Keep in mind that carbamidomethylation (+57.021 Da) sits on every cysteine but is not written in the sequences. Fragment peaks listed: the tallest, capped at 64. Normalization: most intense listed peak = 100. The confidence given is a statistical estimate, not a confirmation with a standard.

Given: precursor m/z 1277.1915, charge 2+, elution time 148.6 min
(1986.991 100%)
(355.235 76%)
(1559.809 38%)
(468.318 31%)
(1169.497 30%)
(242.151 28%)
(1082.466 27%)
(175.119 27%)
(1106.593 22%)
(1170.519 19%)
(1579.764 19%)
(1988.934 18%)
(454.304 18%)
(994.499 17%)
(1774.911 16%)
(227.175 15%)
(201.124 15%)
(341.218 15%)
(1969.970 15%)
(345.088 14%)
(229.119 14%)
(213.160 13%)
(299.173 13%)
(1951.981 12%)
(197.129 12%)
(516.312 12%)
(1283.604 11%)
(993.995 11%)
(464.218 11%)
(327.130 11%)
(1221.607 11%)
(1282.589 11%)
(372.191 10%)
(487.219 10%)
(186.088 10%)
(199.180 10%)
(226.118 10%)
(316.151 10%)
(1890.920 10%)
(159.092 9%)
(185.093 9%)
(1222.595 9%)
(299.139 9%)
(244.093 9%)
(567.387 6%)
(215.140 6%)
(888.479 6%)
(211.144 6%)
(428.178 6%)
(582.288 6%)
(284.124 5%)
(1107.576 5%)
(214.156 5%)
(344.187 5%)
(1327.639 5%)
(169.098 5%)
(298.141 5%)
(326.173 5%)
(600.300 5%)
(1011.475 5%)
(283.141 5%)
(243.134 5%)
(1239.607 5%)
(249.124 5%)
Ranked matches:
* LLQIVPDNTPLQDAFSVADDILR (confidence 99%)
Modified residues: none
Precursor mass error: +7.8 ppm
Bond coverage: 11 of 22
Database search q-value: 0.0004
Explained peaks:
(1986.991 100%) (y18)
(355.235 76%) (b3)
(1559.809 38%) (y14)
(468.318 31%) (b4)
(1169.497 30%) (unassigned)
(242.151 28%) (internal-LQ)
(1082.466 27%) (unassigned)
(175.119 27%) (y1)
(1106.593 22%) (y10)
(1170.519 19%) (unassigned)
(1579.764 19%) (unassigned)
(1988.934 18%) (unassigned)
(454.304 18%) (internal-LQIV)
(994.499 17%) (y18^2+i)
(1774.911 16%) (y16)
(227.175 15%) (b2)
(201.124 15%) (internal-DI-CO)
(341.218 15%) (internal-QIV)
(1969.970 15%) (unassigned)
(345.088 14%) (unassigned)
(229.119 14%) (internal-DI)
(213.160 13%) (internal-IV)
(299.173 13%) (unassigned)
(1951.981 12%) (unassigned)
(197.129 12%) (internal-VP)
(516.312 12%) (y4)
(1283.604 11%) (unassigned)
(993.995 11%) (y18^2)
(464.218 11%) (unassigned)
(327.130 11%) (internal-PDN)
(1221.607 11%) (y11)
(1282.589 11%) (unassigned)
(372.191 10%) (unassigned)
(487.219 10%) (unassigned)
(186.088 10%) (unassigned)
(199.180 10%) (a2)
(226.118 10%) (unassigned)
(316.151 10%) (unassigned)
(1890.920 10%) (unassigned)
(159.092 9%) (unassigned)
(185.093 9%) (unassigned)
(1222.595 9%) (unassigned)
(299.139 9%) (unassigned)
(244.093 9%) (internal-QD)
(567.387 6%) (b5)
(215.140 6%) (unassigned)
(888.479 6%) (y8)
(211.144 6%) (internal-PL)
(428.178 6%) (internal-PDNT)
(582.288 6%) (unassigned)
(284.124 5%) (unassigned)
(1107.576 5%) (unassigned)
(214.156 5%) (internal-LQ-CO)
(344.187 5%) (unassigned)
(1327.639 5%) (unassigned)
(169.098 5%) (unassigned)
(298.141 5%) (unassigned)
(326.173 5%) (unassigned)
(600.300 5%) (unassigned)
(1011.475 5%) (unassigned)
(283.141 5%) (unassigned)
(243.134 5%) (unassigned)
(1239.607 5%) (unassigned)
(249.124 5%) (unassigned)

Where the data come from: enzyme=trypsin. The experiment used Q Exactive as its mass spectrometer.